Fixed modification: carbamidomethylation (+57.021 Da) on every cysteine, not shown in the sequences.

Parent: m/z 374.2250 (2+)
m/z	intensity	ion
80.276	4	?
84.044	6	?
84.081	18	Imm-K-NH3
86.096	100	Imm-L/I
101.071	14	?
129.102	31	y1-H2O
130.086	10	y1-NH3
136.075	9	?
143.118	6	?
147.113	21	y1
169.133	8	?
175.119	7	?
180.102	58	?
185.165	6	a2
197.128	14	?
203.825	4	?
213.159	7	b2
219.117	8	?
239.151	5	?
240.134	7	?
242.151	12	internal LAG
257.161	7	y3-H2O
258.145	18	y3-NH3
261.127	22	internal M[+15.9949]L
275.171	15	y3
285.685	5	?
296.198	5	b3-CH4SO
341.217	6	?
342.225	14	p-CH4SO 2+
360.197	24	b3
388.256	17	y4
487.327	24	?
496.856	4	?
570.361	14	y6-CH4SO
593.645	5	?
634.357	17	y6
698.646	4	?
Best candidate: LVM[+15.9949]LAGK, very strong, 99%
Modifications: oxidation on M3
Monoisotopic mass: 746.4360 Da
Share of listed intensity explained: 64%
Backbone bonds with an ion: 5 of 6
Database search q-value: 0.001
Source protein: Cupin type-2 domain-containing protein (Rmet_5777, Q1LB40)
Location: 40-46
Measured neutral mass: 746.435 Da
Order not fixed by the main ion series: A5-G6

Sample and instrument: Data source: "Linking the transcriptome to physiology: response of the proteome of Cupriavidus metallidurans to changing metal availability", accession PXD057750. The sample comes from Cupriavidus metallidurans CH34. Sample details: medium: Tris-buffered mineral salt medium with sodium gluconate. Cleaved with trypsin. Instrument used: Orbitrap Exploris 480. Fragmentation used: HCD.